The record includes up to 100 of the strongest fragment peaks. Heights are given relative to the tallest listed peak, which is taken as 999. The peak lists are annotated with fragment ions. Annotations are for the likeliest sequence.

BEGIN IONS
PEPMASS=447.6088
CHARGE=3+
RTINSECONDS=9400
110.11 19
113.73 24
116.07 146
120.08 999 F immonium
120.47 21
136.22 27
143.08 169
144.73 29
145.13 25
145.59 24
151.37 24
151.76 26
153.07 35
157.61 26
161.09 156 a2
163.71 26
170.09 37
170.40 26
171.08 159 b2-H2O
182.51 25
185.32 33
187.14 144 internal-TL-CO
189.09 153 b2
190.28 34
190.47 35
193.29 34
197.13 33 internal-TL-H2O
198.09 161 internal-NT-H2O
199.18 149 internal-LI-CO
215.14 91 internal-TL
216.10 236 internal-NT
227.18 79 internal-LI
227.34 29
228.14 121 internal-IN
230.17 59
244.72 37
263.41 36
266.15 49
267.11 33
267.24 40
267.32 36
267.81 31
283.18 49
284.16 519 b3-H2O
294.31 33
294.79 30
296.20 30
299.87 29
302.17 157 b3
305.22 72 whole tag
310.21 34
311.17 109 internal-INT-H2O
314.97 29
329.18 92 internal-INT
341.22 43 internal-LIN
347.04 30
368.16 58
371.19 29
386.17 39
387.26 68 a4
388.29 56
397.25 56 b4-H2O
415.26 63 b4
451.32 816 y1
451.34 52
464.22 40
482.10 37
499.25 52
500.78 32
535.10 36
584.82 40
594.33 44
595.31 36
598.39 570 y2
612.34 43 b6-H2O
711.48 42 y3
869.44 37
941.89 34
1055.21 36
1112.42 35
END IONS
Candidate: STLINTLFK(+304.21)
Posterior probability: 0.99
Modifications: a TMTpro tag on K9
Formula: C56[13C]7H106N12[15N]2O17
Monoisotopic mass: 1339.8036 Da
Error: +0.7 ppm
Bonds covered: 6 of 8
Protein match: Septin-9 (Septin9, Q80UG5)
Stretches of unproven order: S1-T2, N5-T6

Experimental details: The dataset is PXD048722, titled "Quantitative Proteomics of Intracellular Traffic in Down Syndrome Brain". Organism of origin: Mus musculus. Recorded for this sample: strain: Ts65Dn x B6C3F1 offspring; material: cerebral cortex synaptic fraction; extract: Triton-insoluble synaptic fraction. The protein sample was treated with trypsin for digestion. Mass spectrometer used: Orbitrap Fusion.